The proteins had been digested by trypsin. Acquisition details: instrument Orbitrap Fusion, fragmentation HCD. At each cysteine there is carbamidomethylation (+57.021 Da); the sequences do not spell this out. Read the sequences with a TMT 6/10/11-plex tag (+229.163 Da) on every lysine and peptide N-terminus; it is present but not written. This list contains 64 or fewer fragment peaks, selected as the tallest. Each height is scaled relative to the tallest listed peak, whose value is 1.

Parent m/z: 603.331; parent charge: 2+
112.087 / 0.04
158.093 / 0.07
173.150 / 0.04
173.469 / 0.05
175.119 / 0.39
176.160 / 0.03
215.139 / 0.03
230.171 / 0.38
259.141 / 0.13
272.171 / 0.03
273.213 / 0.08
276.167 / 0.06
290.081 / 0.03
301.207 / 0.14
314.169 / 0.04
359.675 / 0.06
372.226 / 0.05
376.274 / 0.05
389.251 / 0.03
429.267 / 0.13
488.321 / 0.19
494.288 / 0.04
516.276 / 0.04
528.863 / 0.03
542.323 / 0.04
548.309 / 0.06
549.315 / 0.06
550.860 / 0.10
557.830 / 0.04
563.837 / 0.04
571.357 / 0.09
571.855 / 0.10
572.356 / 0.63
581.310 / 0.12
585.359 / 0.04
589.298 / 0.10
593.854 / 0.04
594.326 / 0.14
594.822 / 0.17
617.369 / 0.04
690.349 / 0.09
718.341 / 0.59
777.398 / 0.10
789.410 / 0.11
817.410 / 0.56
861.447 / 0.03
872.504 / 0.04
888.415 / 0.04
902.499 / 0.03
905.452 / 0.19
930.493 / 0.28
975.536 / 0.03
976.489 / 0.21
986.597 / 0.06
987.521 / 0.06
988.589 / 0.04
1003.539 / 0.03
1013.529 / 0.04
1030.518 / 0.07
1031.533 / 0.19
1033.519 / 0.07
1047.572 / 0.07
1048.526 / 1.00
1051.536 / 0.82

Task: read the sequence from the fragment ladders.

The precursor ion (m/z 603.331, charge 2+) has a neutral mass of 1204.647 Da.

y ladder (C-terminus first), start = water + proton (19.018):
y1 175.119: +156.101 = R
y2 276.167: +101.048 = T
y3 389.251: +113.084 = L/I
y4 488.321: +99.070 = V
y5 617.369: +129.048 = E
y6 777.398: +160.029 = C(+57.02)
y7 905.452: +128.054 = Q
How far from the last y ion to MH+? 300.20 = A with the terminal +229.16

b series from the N-terminal end, starting value H+ (1.007):
b1 301.207: +300.200 = A with the terminal +229.16
b2 429.267: +128.060 = Q
b3 589.298: +160.031 = C(+57.02)
b4 718.341: +129.043 = E
b5 817.410: +99.069 = V
b6 930.493: +113.083 = L/I
b7 1031.533: +101.040 = T
From the final b ion to the whole peptide (MH+ minus water): 156.11 = R

Answer: the peptide is AQCEVLTR, with calculated mass 1204.644 Da. The ladders do not distinguish L from I.

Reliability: very high, 99%
Interpreted peaks: 112.087 immonium R-NH3, 158.093 y1-NH3, 175.119 y1, 215.139 internal LT, 230.171 cleaved tag, 259.141 y2-NH3, 273.213 a1, 276.167 y2, 290.081 internal CE, 301.207 b1, 372.226 y3-NH3, 389.251 y3, 429.267 b2, 488.321 y4, 589.298 b3, 594.326 p-H2O++, 594.822 p-NH3++, 617.369 y5, 690.349 a4, 718.341 b4, 777.398 y6, 789.410 a5, 817.410 b5, 902.499 a6, 905.452 y7, 930.493 b6, 1013.529 b7-H2O, 1031.533 b7